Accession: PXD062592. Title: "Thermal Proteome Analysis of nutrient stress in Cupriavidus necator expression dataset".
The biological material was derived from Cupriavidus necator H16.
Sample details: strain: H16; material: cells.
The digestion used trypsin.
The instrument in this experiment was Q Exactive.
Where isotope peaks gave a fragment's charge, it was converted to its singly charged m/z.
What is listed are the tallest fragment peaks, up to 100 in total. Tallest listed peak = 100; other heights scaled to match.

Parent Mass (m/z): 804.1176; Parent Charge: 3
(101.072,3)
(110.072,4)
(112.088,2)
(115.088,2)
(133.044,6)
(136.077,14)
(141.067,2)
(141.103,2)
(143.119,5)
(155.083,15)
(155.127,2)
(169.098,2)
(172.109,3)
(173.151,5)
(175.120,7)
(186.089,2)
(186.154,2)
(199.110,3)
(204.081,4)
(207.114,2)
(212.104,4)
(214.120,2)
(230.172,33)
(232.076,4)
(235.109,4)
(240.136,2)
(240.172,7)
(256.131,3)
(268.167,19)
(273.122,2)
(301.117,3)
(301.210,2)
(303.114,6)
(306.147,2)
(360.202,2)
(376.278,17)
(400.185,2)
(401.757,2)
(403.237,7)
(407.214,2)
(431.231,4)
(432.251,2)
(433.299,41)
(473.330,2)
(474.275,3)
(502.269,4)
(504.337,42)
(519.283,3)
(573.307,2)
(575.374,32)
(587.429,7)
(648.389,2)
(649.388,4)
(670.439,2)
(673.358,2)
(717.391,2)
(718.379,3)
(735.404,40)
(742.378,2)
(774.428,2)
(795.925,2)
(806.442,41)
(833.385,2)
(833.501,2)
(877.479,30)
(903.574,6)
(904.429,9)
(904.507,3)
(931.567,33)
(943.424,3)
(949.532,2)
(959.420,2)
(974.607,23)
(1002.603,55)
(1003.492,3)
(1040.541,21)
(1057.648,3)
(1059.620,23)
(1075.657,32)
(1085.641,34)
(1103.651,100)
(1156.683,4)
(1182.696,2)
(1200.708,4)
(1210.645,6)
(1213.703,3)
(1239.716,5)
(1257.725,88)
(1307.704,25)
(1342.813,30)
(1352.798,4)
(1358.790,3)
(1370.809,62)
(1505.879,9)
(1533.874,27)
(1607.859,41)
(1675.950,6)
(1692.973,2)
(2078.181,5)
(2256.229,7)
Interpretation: (+229.16)-K(+229.16)TDQATPGLYAAC(+57.02)AAGK(+229.16)
Match probability: 0.99
Modifications: a TMT 6/10/11-plex tag on the N-terminus, a TMT 6/10/11-plex tag on K1, carbamidomethylation on C13 and a TMT 6/10/11-plex tag on K17; Molecular formula: C97[13C]12H179N24[15N]3O31S; Calculated mass: 2409.3295 Da; Intensity explained: 85%; Protein: Type VI secretion system tube protein Hcp (H16_B2432, Q0JYG0); Location: 63-79; Organism: Cupriavidus necator
Identified fragments: Imm-Q 101.072, Imm-C(cam) 133.044, Imm-Y 136.077, int PG 155.083, int TP 199.110, int AC(+57.02)-CO 204.081, int YA-CO 207.114, intact tag 230.172, int AC(+57.02) 232.076, int YA 235.109, int TPG 256.131, int PGL 268.167, int AAC(+57.02) 303.114, int YAA 306.147, y1+ 376.278, int PGLY 431.231, y2+ 433.299, int PGLYA 502.269, y3+ 504.337, int PGLYAA 573.307, y4+ 575.374, b1+ 587.429, y5-NH3+ 718.379, y5+ 735.404, y6+ 806.442, y7+ 877.479, a4+ 903.574, b4+ 931.567, a5+ 974.607, b5+ 1002.603, y8+ 1040.541, a6+ 1075.657, b6-H2O+ 1085.641, b6+ 1103.651, b7-H2O+ 1182.696, b7+ 1200.708, y10+ 1210.645, b8-H2O+ 1239.716, b8+ 1257.725, y11+ 1307.704, a9+ 1342.813, b9-H2O+ 1352.798, b9+ 1370.809, a10+ 1505.879, b10+ 1533.874, y14+ 1607.859, b12+ 1675.950